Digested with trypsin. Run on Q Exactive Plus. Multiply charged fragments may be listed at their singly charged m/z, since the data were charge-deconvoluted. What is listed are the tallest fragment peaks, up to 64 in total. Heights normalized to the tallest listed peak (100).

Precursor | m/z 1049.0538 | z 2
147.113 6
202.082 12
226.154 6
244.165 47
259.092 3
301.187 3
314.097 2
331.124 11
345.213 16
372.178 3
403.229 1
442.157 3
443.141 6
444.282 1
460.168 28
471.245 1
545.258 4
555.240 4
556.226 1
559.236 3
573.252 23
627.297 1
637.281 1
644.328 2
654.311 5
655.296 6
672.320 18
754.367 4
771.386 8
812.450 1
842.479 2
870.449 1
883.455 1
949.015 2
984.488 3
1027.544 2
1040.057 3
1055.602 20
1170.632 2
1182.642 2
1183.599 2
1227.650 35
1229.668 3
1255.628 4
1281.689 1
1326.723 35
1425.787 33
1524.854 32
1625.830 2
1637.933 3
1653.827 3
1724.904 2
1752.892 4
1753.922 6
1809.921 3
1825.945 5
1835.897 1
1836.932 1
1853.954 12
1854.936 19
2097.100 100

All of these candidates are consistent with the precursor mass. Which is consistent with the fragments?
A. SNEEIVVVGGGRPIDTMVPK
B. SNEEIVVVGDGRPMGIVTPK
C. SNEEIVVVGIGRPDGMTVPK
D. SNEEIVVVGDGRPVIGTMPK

B, sequence SNEEIVVVGDGRPMGIVTPK.

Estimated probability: 99%
Labelled peaks: 147.113 y(1), 244.165 y(2), 345.213 y(3), 444.282 y(4), 842.479 y(8), 1055.602 y(10), 1170.632 y(11), 1227.650 y(12), 1326.723 y(13), 1425.787 y(14), 1524.854 y(15), 1637.933 y(16), 202.082 b(2), 331.124 b(3), 460.168 b(4), 573.252 b(5), 672.320 b(6), 771.386 b(7), 870.449 b(8), 1255.628 b(12), 1653.827 b(16), 1752.892 b(17), 1853.954 b(18), 226.154 y(2)-H2O, 314.097 b(3)-NH3, 442.157 b(4)-H2O, 443.141 b(4)-NH3, 555.240 b(5)-H2O, 556.226 b(5)-NH3, 654.311 b(6)-H2O, 655.296 b(6)-NH3, 754.367 b(7)-NH3, 1836.932 b(18)-NH3, 545.258 a(5), 644.328 a(6), 1625.830 a(16), 1724.904 a(17), 1825.945 a(18), 1040.057 parent-H2O^2, 2097.100 parent, 259.092 int EE, 372.178 int EEI, 471.245 int EEIV